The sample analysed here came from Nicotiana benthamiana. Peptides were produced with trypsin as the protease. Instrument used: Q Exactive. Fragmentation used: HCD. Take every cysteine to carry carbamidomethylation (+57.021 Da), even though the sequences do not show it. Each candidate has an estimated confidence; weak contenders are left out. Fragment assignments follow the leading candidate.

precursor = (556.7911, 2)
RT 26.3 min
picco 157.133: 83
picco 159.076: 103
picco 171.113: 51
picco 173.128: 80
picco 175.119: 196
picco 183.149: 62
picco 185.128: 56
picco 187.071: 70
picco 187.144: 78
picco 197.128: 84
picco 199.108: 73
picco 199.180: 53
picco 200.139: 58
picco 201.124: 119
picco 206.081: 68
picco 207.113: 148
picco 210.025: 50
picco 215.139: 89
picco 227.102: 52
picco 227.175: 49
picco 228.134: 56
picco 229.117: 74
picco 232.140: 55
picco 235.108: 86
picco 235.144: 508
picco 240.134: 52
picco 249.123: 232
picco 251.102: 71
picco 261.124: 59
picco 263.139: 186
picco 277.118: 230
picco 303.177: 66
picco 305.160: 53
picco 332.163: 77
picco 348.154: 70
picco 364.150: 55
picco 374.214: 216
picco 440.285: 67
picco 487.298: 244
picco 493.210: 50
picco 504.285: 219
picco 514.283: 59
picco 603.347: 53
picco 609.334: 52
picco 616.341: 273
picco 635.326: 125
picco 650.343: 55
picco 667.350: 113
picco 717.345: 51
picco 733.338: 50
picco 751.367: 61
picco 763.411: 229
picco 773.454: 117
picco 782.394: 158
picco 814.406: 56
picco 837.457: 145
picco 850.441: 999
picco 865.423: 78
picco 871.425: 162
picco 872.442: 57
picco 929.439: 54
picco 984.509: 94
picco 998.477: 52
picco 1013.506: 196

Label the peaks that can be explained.
y1 +R 175.12
y2 +G 232.14
y3 +A 303.18
y4 +A 374.21
y5 +I 487.30
y6 +E 616.34
y7 +F 763.41
y8 +S 850.44
y9 +Y 1013.51
b2 +VY 263.14
b3-H2O 332.16
a2 235.14
internal-IA-CO 157.13
internal-IA 185.13
internal-SF-CO 207.11
internal-SF 235.11
internal-FE-CO 249.12
internal-YS 251.10
internal-FE 277.12
internal-SFE 364.15

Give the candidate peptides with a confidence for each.
1. VYSFEIAAGR (confidence 99%)